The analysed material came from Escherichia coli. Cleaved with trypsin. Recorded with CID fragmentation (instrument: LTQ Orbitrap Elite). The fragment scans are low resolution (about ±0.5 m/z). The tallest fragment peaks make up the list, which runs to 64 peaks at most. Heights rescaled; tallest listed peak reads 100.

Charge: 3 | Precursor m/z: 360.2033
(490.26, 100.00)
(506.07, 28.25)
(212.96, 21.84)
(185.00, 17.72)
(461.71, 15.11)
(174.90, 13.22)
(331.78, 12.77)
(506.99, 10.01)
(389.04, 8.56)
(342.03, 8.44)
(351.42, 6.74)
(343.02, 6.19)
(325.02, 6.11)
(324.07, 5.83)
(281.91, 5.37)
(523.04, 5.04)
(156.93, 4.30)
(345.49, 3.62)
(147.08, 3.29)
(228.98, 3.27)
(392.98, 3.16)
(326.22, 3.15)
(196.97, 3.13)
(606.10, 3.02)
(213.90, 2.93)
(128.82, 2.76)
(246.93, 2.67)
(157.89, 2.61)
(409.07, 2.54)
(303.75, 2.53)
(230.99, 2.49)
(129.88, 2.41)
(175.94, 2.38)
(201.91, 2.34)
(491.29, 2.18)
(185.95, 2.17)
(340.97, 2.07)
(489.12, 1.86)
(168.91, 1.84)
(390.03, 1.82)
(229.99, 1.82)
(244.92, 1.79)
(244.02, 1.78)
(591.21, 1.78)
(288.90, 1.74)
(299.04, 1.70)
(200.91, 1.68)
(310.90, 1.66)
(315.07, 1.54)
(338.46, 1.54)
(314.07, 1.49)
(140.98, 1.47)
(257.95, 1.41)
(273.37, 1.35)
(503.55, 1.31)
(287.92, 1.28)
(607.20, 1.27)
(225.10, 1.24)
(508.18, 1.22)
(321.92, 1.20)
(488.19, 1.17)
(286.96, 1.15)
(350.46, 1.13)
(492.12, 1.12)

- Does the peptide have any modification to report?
  No, none.

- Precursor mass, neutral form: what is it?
  1077.588 Da = 3 × (m/z − 1.00728).

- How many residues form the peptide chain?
  The peptide has 9 residues.

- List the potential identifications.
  {"VGDRYVLEK": "firm"}

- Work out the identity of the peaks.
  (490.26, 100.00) y8++
(506.07, 28.25) unassigned
(212.96, 21.84) unassigned
(185.00, 17.72) unassigned
(461.71, 15.11) y7++
(174.90, 13.22) unassigned
(331.78, 12.77) unassigned
(506.99, 10.01) unassigned
(389.04, 8.56) y3
(342.03, 8.44) unassigned
(351.42, 6.74) unassigned
(343.02, 6.19) unassigned
(325.02, 6.11) unassigned
(324.07, 5.83) unassigned
(281.91, 5.37) unassigned
(523.04, 5.04) unassigned
(156.93, 4.30) b2
(345.49, 3.62) unassigned
(147.08, 3.29) y1
(228.98, 3.27) unassigned
(392.98, 3.16) unassigned
(326.22, 3.15) unassigned
(196.97, 3.13) unassigned
(606.10, 3.02) unassigned
(213.90, 2.93) unassigned
(128.82, 2.76) unassigned
(246.93, 2.67) unassigned
(157.89, 2.61) unassigned
(409.07, 2.54) unassigned
(303.75, 2.53) unassigned
(230.99, 2.49) unassigned
(129.88, 2.41) unassigned
(175.94, 2.38) unassigned
(201.91, 2.34) unassigned
(491.29, 2.18) unassigned
(185.95, 2.17) unassigned
(340.97, 2.07) unassigned
(489.12, 1.86) unassigned
(168.91, 1.84) unassigned
(390.03, 1.82) y3 iso1
(229.99, 1.82) unassigned
(244.92, 1.79) unassigned
(244.02, 1.78) unassigned
(591.21, 1.78) unassigned
(288.90, 1.74) unassigned
(299.04, 1.70) unassigned
(200.91, 1.68) unassigned
(310.90, 1.66) unassigned
(315.07, 1.54) unassigned
(338.46, 1.54) unassigned
(314.07, 1.49) unassigned
(140.98, 1.47) unassigned
(257.95, 1.41) unassigned
(273.37, 1.35) unassigned
(503.55, 1.31) unassigned
(287.92, 1.28) unassigned
(607.20, 1.27) unassigned
(225.10, 1.24) unassigned
(508.18, 1.22) unassigned
(321.92, 1.20) unassigned
(488.19, 1.17) unassigned
(286.96, 1.15) unassigned
(350.46, 1.13) unassigned
(492.12, 1.12) unassigned